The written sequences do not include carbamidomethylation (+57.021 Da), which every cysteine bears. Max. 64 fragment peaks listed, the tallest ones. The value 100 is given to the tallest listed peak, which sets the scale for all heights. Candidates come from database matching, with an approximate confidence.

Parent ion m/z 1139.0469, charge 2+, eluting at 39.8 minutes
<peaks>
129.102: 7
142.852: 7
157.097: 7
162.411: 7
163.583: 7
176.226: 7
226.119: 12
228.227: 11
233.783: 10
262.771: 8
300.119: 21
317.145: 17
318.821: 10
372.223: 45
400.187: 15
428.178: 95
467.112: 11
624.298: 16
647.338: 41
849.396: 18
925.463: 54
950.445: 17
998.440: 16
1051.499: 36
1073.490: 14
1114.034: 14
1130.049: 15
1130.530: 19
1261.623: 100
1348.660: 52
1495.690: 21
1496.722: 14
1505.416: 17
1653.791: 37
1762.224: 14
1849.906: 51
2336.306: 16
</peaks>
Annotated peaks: y3 +PQK = 372.223; y6 +TSS = 647.338; y8 +SD = 849.396; y9 +T = 950.445; y10 +T = 1051.499; y12 +PL = 1261.623; y13 +S = 1348.660; y16 +GTF = 1653.791; y18 +PV = 1849.906; y18^2+ = 925.463; b3 +PSD = 300.119; b4 +Q = 428.178; b6 +PV = 624.298; y1-H2O = 129.102; a2 = 157.097; precursor-H2O^2+ = 1130.049; precursor-NH3^2+ = 1130.530; QP internal = 226.119
Plausible peptides:
1. PSDQPVGTFSPLTTSDTSSPQK (fairly high)
Modified residues: none | Share of listed intensity explained: 73% | Organism: Homo sapiens | Neutral mass: 2276.079 Da | Residues the ladder does not order: P1-D3, P5-V6, G7-F9, P11-L12, S15-D16, T17-S19, P20-K22

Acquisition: Organism of origin: Homo sapiens. Fragmentation used: HCD.